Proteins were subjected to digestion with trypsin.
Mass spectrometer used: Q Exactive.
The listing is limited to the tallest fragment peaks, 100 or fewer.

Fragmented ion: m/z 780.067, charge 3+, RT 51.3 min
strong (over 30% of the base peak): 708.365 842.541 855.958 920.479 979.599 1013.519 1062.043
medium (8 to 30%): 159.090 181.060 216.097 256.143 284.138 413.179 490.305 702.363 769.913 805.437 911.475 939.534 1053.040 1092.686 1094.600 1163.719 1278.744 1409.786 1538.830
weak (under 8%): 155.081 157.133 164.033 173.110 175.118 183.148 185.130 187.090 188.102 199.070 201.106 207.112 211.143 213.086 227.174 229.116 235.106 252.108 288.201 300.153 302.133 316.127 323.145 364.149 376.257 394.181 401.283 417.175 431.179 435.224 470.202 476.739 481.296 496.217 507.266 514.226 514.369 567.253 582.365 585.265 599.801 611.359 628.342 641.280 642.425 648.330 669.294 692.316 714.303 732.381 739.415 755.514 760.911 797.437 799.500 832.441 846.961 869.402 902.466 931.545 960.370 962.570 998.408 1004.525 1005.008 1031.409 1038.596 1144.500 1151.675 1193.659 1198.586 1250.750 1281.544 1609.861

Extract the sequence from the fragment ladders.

The precursor has m/z 780.067 and charge 3+, which gives a neutral mass of 2337.179 Da.

y series | from C-terminus | start H2O + H+ (19.018):
y1 175.118: +156.100 = R
y2 288.201: +113.083 = L/I
y3 401.283: +113.082 = L/I
y4 514.369: +113.086 = L/I
y5 642.425: +128.056 = Q
y6 755.514: +113.089 = L/I
y7 842.541: +87.027 = S
y8 979.599: +137.058 = H
y9 1092.686: +113.087 = L/I
y10 1163.719: +71.033 = A
y11 1278.744: +115.025 = D
y12 1409.786: +131.042 = M
y13 1538.830: +129.044 = E
y14 1609.861: +71.031 = A
What remains between the final y ion and the whole peptide (MH+)? 728.33 = an unread stretch

Sequence with mass gaps: [728.33]AEMDALHSLQLLLR. Mass does not tell L from I, so L stands for either.

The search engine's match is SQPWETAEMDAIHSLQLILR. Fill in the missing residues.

- SQPWET: calculated 728.313, observed 728.33
Whole peptide: calculated 2337.179 Da, measured 2337.179.

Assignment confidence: confident, 99%
What each peak is:
159.090 → W immonium
175.118 → y1
188.102 → a2
199.070 → b2-17
216.097 → b2
227.174 → internal LI
256.143 → internal PW-28
284.138 → internal PW
288.201 → y2
300.153 → internal DAI
302.133 → internal ETA
316.127 → internal WE
401.283 → y3
413.179 → internal PWE
417.175 → internal WET
481.296 → y8-18^2
490.305 → y8^2
514.226 → internal PWET
514.369 → y4
582.365 → y10^2
585.265 → internal PWETA
642.425 → y5
708.365 → y18^3
714.303 → internal PWETAE
755.514 → y6
760.911 → y13-18^2
769.913 → y13^2
805.437 → y14^2
842.541 → y7
846.961 → y15-18^2
855.958 → y15^2
911.475 → y16-18^2
920.479 → y16^2
962.570 → y8-17
979.599 → y8
1005.008 → y17-17^2
1013.519 → y17^2
1053.040 → y18-18^2
1062.043 → y18^2
1092.686 → y9
1163.719 → y10
1278.744 → y11
1409.786 → y12
1538.830 → y13
1609.861 → y14
Further peaks fit a co-eluting peptide: GGHAALPQHTIDPILAASNVIVSLQHLVSR, charge 4, m/z 779.43; its peaks: b3 252.108, b4 323.145, b5 394.181, b6 507.266, y5 611.359, y6 739.415, y8 939.534, y9 1038.596, b12 1198.586, y11 1250.750